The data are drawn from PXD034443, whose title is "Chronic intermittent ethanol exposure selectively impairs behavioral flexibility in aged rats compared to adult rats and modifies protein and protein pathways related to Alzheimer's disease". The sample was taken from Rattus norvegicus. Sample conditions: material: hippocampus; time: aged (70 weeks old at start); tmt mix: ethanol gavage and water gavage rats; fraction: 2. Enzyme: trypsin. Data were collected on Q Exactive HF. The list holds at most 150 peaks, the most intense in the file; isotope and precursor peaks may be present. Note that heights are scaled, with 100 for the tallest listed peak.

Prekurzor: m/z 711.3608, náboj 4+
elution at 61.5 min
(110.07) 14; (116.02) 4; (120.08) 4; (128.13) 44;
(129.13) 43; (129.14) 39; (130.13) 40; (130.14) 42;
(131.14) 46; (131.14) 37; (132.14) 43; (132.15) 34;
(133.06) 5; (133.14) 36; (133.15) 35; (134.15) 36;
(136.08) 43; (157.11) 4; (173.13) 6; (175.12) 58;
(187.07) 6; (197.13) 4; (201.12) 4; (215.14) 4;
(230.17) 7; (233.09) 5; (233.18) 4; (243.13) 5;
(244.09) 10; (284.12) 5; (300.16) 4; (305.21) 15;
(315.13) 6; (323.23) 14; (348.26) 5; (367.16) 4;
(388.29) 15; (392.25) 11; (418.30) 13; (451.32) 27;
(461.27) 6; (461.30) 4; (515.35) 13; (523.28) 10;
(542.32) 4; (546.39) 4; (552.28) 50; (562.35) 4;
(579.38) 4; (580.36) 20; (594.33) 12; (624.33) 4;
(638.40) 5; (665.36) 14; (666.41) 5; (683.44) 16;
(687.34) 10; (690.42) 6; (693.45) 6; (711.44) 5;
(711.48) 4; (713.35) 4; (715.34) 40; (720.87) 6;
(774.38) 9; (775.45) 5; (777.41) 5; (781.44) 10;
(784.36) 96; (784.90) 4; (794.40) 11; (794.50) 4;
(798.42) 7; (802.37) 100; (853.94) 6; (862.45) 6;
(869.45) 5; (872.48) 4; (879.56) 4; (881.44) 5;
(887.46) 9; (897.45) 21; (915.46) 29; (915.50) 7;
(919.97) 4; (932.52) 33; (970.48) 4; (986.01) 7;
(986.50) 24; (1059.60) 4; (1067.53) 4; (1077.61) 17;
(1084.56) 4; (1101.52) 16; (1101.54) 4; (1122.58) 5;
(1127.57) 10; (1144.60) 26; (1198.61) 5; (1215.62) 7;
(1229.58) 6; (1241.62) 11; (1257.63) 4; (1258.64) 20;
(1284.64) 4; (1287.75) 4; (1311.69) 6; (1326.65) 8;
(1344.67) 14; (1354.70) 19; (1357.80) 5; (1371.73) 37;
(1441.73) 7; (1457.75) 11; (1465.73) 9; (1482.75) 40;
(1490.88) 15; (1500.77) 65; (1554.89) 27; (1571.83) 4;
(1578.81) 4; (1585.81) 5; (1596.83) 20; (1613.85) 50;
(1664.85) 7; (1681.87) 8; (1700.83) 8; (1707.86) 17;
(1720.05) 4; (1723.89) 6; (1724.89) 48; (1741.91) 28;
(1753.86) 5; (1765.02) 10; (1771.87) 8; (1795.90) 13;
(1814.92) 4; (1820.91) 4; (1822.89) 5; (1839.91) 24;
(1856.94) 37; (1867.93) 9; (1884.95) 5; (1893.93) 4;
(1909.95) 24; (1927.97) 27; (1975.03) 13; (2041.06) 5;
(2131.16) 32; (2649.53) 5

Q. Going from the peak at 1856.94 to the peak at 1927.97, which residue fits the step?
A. Gap of 71.03 observed, consistent with residue mass 71.04 for alanine (A).

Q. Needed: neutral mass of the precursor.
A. It is 2841.414 Da, since (m/z − 1.00728) × 4 gives that value.

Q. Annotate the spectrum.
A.
175.12: y1
542.32: y4
932.52: y7
1144.60: y9
1258.64: y10
1371.73: y11
1500.77: y12
1613.85: y13
1741.91: y14
1856.94: y15
1927.97: y16
2041.06: y17
392.25: b1
552.28: b2
715.34: b3
802.37: b4
915.46: b5
986.50: b6
1101.52: b7
1229.58: b8
1795.90: b13
157.11: y1-H2O
915.50: y7-NH3
1127.57: y9-NH3
1241.62: y10-NH3
1354.70: y11-NH3
1482.75: y12-H2O
1596.83: y13-NH3
798.42: y13-H2O(2+)
1723.89: y14-H2O
1724.89: y14-NH3
862.45: y14-H2O(2+)
1839.91: y15-NH3
919.97: y15-H2O(2+)
1909.95: y16-H2O
784.36: b4-H2O
897.45: b5-H2O
687.34: a3
774.38: a4
887.46: a5
173.13: int(SL-CO)
187.07: int(AD)
201.12: int(SL)
215.14: int(LE-CO)
243.13: int(LE)
244.09: int(DQ)
300.16: int(LAD)
315.13: int(ADQ)
120.08: imm. F
136.08: imm. Y
305.21: tag ion
128.13: reporter
129.13: reporter
129.14: reporter
130.13: reporter
130.14: reporter
131.14: reporter
131.14: reporter
132.14: reporter
132.15: reporter
133.14: reporter
133.15: reporter
134.15: reporter

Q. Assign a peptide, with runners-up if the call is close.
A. (tmtpro)-SC(cam)YSLADQLELNPDFSRPNRR (99%)

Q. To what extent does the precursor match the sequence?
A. The calculated m/z comes out at 711.3611, for an error of -0.4 ppm.

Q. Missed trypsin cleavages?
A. The peptide has 1, after R20.

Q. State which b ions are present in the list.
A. b1, b2, b3, b4, b5, b6, b7, b8 and b13.